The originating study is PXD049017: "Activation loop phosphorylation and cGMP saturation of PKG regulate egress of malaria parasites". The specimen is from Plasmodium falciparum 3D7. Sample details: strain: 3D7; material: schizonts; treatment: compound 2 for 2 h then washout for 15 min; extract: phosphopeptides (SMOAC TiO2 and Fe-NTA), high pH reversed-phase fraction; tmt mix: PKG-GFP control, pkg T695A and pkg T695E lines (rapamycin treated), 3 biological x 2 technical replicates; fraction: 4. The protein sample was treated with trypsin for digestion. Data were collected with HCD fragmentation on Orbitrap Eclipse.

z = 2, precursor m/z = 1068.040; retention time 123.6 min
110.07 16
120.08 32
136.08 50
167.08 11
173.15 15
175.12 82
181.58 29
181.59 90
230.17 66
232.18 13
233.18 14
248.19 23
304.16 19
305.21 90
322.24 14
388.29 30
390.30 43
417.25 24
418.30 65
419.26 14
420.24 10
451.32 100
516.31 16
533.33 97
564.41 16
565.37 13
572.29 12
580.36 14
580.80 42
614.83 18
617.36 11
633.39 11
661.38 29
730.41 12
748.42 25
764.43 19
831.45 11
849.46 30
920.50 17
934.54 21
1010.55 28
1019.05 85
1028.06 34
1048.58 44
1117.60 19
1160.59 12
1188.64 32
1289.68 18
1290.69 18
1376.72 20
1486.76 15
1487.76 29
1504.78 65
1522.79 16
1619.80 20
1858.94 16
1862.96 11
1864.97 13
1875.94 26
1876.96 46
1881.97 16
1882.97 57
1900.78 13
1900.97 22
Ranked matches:
1. (tmtpro)-LDQSTAS(ph)NGLFTVIER [0.99]
Modified residues: a TMTpro tag on the N-terminus and phosphorylation on S7
Formula: C83[13C]7H149N22[15N]2O33P
Monoisotopic mass: 2134.0632 Da
Explained intensity: 51%
Bond coverage: 14 of 15
Protein match: Uncharacterized protein (PF3D7_0307700, O97255)
Species: Plasmodium falciparum
Precursor neutral mass: 2134.065 Da
Order taken from the database: G9-L10
Fragment assignments:
110.07 16 none
120.08 32 immonium F
136.08 50 none
167.08 11 none
173.15 15 none
175.12 82 y1
181.58 29 none
181.59 90 none
230.17 66 none
232.18 13 none
233.18 14 none
248.19 23 none
304.16 19 y2
305.21 90 intact tag
322.24 14 none
388.29 30 none
390.30 43 a1
417.25 24 y3
418.30 65 b1
419.26 14 none
420.24 10 none
451.32 100 none
516.31 16 y4
533.33 97 b2
564.41 16 none
565.37 13 none
572.29 12 none
580.36 14 none
580.80 42 none
614.83 18 none
617.36 11 y5
633.39 11 a3
661.38 29 b3
730.41 12 b4-H2O
748.42 25 b4
764.43 19 y6
831.45 11 b5-H2O
849.46 30 b5
920.50 17 b6
934.54 21 y8
1010.55 28 none
1019.05 85 parent-H3PO4^2+
1028.06 34 none
1048.58 44 y9
1117.60 19 y10-H3PO4
1160.59 12 b9-H3PO4
1188.64 32 y11-H3PO4
1289.68 18 y12-H3PO4
1290.69 18 y12-H3PO4 isotope
1376.72 20 y13-H3PO4
1486.76 15 none
1487.76 29 none
1504.78 65 y14-H3PO4
1522.79 16 none
1619.80 20 y15-H3PO4
1858.94 16 none
1862.96 11 none
1864.97 13 none
1875.94 26 none
1876.96 46 none
1881.97 16 none
1882.97 57 none
1900.78 13 none
1900.97 22 none